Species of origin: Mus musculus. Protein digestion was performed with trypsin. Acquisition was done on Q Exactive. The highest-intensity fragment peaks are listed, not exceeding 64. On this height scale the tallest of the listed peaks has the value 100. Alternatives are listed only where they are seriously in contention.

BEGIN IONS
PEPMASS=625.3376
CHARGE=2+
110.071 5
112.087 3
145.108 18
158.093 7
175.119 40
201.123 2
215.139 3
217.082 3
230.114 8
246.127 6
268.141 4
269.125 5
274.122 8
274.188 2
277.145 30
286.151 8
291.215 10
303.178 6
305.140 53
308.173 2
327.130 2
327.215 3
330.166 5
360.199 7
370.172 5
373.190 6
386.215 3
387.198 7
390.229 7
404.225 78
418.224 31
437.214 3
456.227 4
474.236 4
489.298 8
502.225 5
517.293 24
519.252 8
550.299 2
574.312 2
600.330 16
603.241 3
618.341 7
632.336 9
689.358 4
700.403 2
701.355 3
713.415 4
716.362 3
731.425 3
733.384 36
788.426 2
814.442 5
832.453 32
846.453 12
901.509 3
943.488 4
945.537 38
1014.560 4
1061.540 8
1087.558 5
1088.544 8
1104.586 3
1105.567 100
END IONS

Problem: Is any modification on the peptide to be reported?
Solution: Yes, it is modified: an iTRAQ 4-plex tag on the N-terminus and carbamidomethylation on C1.

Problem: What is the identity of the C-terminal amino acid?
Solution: Arginine (R).

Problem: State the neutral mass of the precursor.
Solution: 1248.661 Da, where the mass equals 2 times (m/z − 1.00728).

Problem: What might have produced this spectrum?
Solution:
  [iTRAQ4plex]-C[Carbamidomethyl]LVTLDTQR 99%

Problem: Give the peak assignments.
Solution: 112.087: Imm-R-NH3 | 145.108: intact tag | 158.093: y(1)-NH3+ | 175.119: y(1)+ | 201.123: internal VT | 215.139: internal TL | 217.082: internal DT | 230.114: internal TQ | 277.145: a(1)+ | 286.151: y(2)-NH3+ | 303.178: y(2)+ | 305.140: b(1)+ | 330.166: internal TLD | 386.215: y(3)-H2O+ | 387.198: y(3)-NH3+ | 390.229: a(2)+ | 404.225: y(3)+ | 418.224: b(2)+ | 489.298: a(3)+ | 502.225: y(4)-NH3+ | 517.293: b(3)+ | 519.252: y(4)+ | 600.330: b(4)-H2O+ | 618.341: b(4)+ | 632.336: y(5)+ | 713.415: b(5)-H2O+ | 716.362: y(6)-NH3+ | 731.425: b(5)+ | 733.384: y(6)+ | 814.442: y(7)-H2O+ | 832.453: y(7)+ | 846.453: b(6)+ | 945.537: y(8)+